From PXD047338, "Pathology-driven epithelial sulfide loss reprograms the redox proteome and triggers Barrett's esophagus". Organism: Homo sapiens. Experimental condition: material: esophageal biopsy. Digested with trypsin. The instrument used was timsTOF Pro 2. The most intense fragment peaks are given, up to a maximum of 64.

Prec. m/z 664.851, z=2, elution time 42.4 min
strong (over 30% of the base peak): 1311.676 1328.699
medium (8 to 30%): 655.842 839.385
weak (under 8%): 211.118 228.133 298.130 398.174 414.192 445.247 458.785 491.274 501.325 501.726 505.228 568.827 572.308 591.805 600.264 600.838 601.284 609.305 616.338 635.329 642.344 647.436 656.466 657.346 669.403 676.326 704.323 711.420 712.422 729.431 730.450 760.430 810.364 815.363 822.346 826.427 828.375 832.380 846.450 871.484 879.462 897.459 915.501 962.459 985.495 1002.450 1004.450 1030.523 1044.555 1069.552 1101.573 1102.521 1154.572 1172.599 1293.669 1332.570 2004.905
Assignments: b4 = 414.19, y4 = 501.33, y10++ = 572.31, y11-H2O++ = 591.81, b6 = 600.26, prec-H2O++ = 655.84, y6-NH3 = 712.42, y6 = 729.43, b8-H2O = 810.36, b8 = 828.38, y8 = 915.50, y9 = 1044.56, b11 = 1154.57, prec = 1328.70
Sequence: QGVEADIN[Deamidated]GLRR
Match confidence: 0.98
Chemical formula: C54H93N19O20; Intensity explained: 51%; Bond coverage: 6 of 11; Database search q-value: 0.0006